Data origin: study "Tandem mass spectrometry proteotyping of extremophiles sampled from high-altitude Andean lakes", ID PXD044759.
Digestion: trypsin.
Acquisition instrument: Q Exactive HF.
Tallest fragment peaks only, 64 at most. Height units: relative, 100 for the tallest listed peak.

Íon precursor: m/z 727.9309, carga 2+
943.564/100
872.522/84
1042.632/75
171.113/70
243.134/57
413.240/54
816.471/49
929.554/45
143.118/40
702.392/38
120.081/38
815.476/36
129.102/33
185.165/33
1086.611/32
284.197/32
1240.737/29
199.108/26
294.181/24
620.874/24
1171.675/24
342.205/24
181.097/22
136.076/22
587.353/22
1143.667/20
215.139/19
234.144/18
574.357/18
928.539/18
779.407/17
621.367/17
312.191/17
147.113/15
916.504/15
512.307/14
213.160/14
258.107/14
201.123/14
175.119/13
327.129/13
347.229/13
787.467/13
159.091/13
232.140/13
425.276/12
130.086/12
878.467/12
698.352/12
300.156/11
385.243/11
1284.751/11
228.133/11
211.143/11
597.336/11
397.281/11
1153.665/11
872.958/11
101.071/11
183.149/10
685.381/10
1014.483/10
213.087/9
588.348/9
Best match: AVLEVAGIQNILSK [99%]
Calculated mass: 1453.8504 Da
Intensity explained: 45%
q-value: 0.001
Observed mass: 1453.847 Da
Fragment matches: 101.071 imm Q, 129.102 y1-18, 130.086 y1-17, 143.118 a2, 147.113 y1, 171.113 b2, 228.133 int VAG, 234.144 y2, 284.197 b3, 300.156 int EVA, 342.205 int VLE, 347.229 y3, 385.243 a4, 413.240 b4, 512.307 b5, 574.357 y5, 685.381 y6-17, 872.522 y8, 943.564 y9, 1042.632 y10, 1153.665 y11-18, 1171.675 y11, 1284.751 y12